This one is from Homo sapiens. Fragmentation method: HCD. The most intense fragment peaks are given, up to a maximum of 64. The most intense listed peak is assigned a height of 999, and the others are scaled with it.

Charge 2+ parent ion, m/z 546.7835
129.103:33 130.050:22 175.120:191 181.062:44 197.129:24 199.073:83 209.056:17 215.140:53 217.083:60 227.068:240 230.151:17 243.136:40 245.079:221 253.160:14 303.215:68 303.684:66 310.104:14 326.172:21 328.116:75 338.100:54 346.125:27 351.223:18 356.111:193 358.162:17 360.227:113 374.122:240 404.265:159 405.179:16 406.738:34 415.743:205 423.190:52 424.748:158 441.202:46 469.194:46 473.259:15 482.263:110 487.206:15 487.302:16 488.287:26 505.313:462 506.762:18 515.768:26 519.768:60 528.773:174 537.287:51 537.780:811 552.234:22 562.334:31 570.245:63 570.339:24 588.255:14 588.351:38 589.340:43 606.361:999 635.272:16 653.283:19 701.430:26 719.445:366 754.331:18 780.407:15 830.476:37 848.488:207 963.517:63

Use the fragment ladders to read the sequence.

A precursor at m/z 546.7835 with charge 2+ means a neutral mass of 1091.552 Da.

Series: y; read from: C-terminus; start: water plus a proton (19.018):
y1 175.120: +156.102 = R
y2 303.215: +128.095 = K
y3 404.265: +101.050 = T
y4 505.313: +101.048 = T
y5 606.361: +101.048 = T
y6 719.445: +113.084 = L/I
y7 848.488: +129.043 = E
y8 963.517: +115.029 = D
From: last y ion; to: whole peptide (MH+); difference: 129.04 = perhaps E

b series read N-terminus first; origin at a proton (1.007):
b2 245.079: +244.072 = a gap (could be D + E, or M(+15.99) + P, in either order)
b3 374.122: +129.043 = E
b4 487.206: +113.084 = L/I
b5 588.255: +101.049 = T

These steps get as far as [129.04 Da]DELTTTKR, leaving the gaps open. Any L could be I.

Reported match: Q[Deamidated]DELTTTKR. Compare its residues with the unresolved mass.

129.04: Q[Deamidated], 129.043 by calculation
The whole peptide comes to 1091.546 Da, against 1091.552 measured.

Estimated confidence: confident, 99%
Ions assigned:
m/z 175.120: y1+
m/z 197.129: int. LT-H2O
m/z 215.140: int. LT
m/z 217.083: a2+
m/z 227.068: b2-H2O+
m/z 230.151: int. TK
m/z 243.136: int. EL
m/z 245.079: b2+
m/z 253.160: y4++
m/z 303.215: y2+
m/z 303.684: y5++
m/z 346.125: a3+
m/z 351.223: y6-H2O++
m/z 356.111: b3-H2O+
m/z 358.162: int. DEL
m/z 360.227: y6++
m/z 374.122: b3+
m/z 404.265: y3+
m/z 415.743: y7-H2O++
m/z 424.748: y7++
m/z 469.194: b4-H2O+
m/z 473.259: y8-H2O++
m/z 482.263: y8++
m/z 487.206: b4+
m/z 487.302: y4-H2O+
m/z 488.287: y4-NH3+
m/z 505.313: y4+
m/z 537.780: precursor-H2O++
m/z 570.245: b5-H2O+
m/z 588.255: b5+
m/z 588.351: y5-H2O+
m/z 589.340: y5-NH3+
m/z 606.361: y5+
m/z 701.430: y6-H2O+
m/z 719.445: y6+
m/z 830.476: y7-H2O+
m/z 848.488: y7+
m/z 963.517: y8+